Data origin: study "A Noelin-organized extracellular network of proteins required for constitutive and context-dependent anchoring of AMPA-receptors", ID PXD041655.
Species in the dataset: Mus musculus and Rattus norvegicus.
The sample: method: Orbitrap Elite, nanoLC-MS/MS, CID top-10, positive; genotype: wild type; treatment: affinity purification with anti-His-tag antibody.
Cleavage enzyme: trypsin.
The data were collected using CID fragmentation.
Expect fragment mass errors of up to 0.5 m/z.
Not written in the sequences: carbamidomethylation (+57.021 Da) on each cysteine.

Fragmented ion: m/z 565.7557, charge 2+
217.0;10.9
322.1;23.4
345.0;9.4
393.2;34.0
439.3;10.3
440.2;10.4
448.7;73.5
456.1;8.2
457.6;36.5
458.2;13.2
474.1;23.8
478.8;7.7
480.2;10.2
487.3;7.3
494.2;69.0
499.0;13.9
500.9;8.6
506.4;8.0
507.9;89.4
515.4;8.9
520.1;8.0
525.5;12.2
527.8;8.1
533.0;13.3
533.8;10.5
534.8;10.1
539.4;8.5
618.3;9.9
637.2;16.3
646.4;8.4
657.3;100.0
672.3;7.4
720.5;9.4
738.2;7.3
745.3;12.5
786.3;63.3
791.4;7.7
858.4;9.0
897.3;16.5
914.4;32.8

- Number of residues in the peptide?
  9 amino acid residues.

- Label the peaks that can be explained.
  b2 at 217.0, y2 at 322.1, b3 at 345.0, y3 at 393.2, y7-H2O++ at 448.7, b4-H2O at 456.1, y7++ at 457.6, b4 at 474.1, y4 at 494.2, y8-H2O++ at 506.4, y8++ at 515.4, b5 at 637.2, y5 at 657.3, b6 at 738.2, y6 at 786.3, b7-H2O at 791.4, y7-NH3 at 897.3, y7 at 914.4

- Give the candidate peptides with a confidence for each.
  TDQEYTAFR
How sure: near certain

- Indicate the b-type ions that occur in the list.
  b2, b3, b4, b5 and b6.

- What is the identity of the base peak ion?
  It is y5 at m/z 657.3: the last 5 residues (YTAFR), charge 1+.

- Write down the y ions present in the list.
  y2, y3, y4, y5, y6, y7 and y8.